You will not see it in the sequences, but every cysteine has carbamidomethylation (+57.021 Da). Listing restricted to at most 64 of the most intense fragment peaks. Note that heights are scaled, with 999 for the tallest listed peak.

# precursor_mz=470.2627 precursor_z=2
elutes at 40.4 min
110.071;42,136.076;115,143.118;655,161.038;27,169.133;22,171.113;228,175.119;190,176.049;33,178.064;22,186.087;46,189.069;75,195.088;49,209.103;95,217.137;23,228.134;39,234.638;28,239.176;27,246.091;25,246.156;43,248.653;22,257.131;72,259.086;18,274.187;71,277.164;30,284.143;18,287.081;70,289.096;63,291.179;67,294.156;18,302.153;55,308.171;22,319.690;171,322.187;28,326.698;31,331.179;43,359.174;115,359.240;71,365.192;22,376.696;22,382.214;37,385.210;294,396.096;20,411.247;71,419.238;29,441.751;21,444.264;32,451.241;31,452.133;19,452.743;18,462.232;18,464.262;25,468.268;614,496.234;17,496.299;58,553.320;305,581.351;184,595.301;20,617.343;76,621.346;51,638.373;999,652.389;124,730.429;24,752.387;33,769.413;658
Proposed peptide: GLMGIGHVR
Estimated confidence: 0.99
Mods: none
Molecular formula: C40H70N14O10S
Mass error: -1.2 ppm
Intensity explained: 74%
Bonds covered: 8 of 8
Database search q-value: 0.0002
Measured neutral mass: 938.511 Da
Peaks accounted for: 638.373 y6 | 769.413 y7 | 143.118 a2 | 468.268 y4 | 385.210 y7^2 | 171.113 b2 | 175.119 y1 | 581.351 y5 | 319.690 y6^2 | 359.174 b4 | 189.069 int MG | 274.187 y2 | 411.247 y3 | 291.179 y5^2 | 302.153 b3 | 621.346 y6-NH3 | 195.088 int GH | 331.179 a4 | 110.071 immonium H | 228.134 int GIG | 752.387 y7-NH3 | 451.241 y4-NH3 | 234.638 y4^2 | 308.171 int IGH | 365.192 int GIGH | 376.696 y7-NH3^2 | 441.751 y8^2 | 284.143 b3-H2O | 294.156 int GHV

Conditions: The sample under study is from Phaffia rhodozyma. The sample: strain: CBS 6938; genotype: wild type; material: cells; time: 12 h culture; extract: K-ε-GG ubiquitin remnant peptide enrichment. Digestion protease: trypsin. The mass spectrometer used was Q Exactive HF-X, with HCD as the fragmentation method.